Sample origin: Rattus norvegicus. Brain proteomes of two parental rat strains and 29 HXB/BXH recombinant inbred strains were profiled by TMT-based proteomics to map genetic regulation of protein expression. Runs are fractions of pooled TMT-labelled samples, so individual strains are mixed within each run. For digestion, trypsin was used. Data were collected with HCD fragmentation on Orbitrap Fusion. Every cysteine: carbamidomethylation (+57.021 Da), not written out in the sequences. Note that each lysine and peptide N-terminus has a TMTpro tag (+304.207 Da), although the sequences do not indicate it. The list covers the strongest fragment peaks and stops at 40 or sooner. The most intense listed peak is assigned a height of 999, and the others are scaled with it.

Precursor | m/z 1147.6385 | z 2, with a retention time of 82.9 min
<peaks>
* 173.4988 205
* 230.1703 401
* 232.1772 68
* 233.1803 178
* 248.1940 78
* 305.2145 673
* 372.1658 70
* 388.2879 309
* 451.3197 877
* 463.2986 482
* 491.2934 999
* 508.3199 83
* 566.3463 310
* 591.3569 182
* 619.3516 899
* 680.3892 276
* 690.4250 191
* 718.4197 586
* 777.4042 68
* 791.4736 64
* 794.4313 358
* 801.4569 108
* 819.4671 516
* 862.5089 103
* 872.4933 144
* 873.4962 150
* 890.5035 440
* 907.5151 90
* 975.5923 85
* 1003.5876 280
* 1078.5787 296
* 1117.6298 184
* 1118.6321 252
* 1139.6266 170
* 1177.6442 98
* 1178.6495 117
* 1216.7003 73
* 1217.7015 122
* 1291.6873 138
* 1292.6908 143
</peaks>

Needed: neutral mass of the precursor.
2293.262 Da; that is (m/z − 1.00728) times 2.

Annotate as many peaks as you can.
y1 +K 451.3197
y2 +D 566.3463
y3 +N 680.3892
y4 +N 794.4313
y5 +I 907.5151
y7 +GN 1078.5787
y8 +V 1177.6442
y9 +N 1291.6873
b1 +W 491.2934
b2 +Q 619.3516
b3 +V 718.4197
b4 +T 819.4671
b5 +A 890.5035
b6 +I 1003.5876
b7 +N 1117.6298
b8 +V 1216.7003
y4-17 777.4042
b4-18 801.4569
b5-18 872.4933
a1 463.2986
a2 591.3569
a3 690.4250
a4 791.4736
a5 862.5089
a6 975.5923
intact tag 305.2145
b5-18 iso1 873.4962
b7 iso1 1118.6321
y8 iso1 1178.6495
y9 iso1 1292.6908

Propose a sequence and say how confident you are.
- WQVTAINVGNINNDK (99%)

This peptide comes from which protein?
Glutamate receptor 2 (Gria2, P19491), residues 173 to 187.

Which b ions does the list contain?
b1, b2, b3, b4, b5, b6, b7 and b8.

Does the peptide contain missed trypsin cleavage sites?
Zero.